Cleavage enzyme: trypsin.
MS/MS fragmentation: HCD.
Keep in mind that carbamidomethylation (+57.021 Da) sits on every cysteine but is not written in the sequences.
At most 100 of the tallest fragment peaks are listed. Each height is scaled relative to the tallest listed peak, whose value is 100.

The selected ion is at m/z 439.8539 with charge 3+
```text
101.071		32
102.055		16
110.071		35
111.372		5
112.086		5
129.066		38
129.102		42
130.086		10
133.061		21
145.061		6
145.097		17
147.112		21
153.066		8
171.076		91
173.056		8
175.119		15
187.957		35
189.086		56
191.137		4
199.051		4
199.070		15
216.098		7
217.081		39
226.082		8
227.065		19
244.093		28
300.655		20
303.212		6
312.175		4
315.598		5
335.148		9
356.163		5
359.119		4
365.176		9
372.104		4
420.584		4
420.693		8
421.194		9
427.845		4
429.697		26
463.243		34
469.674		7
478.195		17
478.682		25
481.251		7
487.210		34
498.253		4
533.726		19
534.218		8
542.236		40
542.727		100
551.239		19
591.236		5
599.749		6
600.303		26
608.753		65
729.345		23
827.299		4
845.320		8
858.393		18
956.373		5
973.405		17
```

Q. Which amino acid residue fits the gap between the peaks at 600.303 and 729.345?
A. The residue matching the gap of 129.042 is glutamate (E), residue mass 129.043.

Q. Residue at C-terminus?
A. K (lysine).

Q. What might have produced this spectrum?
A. TDQDEEHCRK, confident

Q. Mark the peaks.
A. 101.071: imm(Q); 102.055: imm(E); 110.071: imm(H); 112.086: imm(R-NH3); 129.102: y1-H2O+; 130.086: y1-NH3+; 147.112: y1+; 189.086: a2+; 199.070: b2-H2O+; 216.098: internal-DQ-CO; 217.081: b2+; 244.093: internal-DQ; 300.655: y4++; 303.212: y2+; 359.119: internal-DQD; 365.176: y5++; 420.693: y6-H2O++; 421.194: y6-H2O++ M+1; 429.697: y6++; 463.243: y3+; 487.210: y7++; 542.236: y8-H2O++; 542.727: y8-NH3++; 551.239: y8++; 599.749: y9-H2O++; 600.303: y4+; 608.753: y9++; 729.345: y5+; 858.393: y6+; 973.405: y7+

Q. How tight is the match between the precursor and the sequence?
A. The error is -1.3 ppm, given a calculated m/z of 439.8545.